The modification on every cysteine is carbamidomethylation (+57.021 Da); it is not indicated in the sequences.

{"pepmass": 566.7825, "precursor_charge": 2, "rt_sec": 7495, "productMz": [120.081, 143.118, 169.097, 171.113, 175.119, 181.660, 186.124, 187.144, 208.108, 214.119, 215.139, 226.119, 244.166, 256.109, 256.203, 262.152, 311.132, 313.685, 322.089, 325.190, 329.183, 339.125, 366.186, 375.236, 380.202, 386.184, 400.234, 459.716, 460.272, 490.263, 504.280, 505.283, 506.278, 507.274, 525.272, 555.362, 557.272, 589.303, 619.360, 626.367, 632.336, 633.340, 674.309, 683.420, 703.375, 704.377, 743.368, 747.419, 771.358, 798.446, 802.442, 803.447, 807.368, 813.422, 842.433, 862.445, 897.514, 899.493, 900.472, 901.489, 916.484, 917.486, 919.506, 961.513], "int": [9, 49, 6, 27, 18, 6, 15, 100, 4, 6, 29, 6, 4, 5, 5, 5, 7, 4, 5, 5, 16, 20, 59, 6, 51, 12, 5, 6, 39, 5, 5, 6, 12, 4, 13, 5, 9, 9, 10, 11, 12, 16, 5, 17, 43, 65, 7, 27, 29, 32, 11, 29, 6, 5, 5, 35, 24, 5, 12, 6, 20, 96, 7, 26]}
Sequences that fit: {"TLFPNCPAGR": "confident, 98%"}
PTMs: only the fixed ones
Elemental formula: C49H77N15O14S
Calculated mass: 1131.5495 Da
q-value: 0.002
Protein match: Hypothetical arginine and alanine rich protein (Rv2802c, P71649)
Location: 260-269
Taxon: Mycobacterium tuberculosis
Explained peaks: immonium F 120.081, y1 175.119, a2 187.144, b2 215.139, y7^2+ 386.184, y4 400.234, y8^2+ 459.716, y6 674.309, y7 771.358
Probable second peptide in the scan: TLNVAQELSR [z=2] - y2 262.152, b3 329.183, y3 375.236, y4 504.280, y5 632.336, y6 703.375, y7 802.442, y8 916.484

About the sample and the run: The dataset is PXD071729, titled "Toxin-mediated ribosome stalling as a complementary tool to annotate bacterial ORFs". The sample was sourced from Mycobacterium tuberculosis H37Rv. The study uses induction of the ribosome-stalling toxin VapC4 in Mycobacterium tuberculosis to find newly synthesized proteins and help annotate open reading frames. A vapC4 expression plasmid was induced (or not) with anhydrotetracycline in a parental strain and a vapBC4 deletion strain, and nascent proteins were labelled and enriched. For digestion, trypsin was used. Instrument = Orbitrap Eclipse.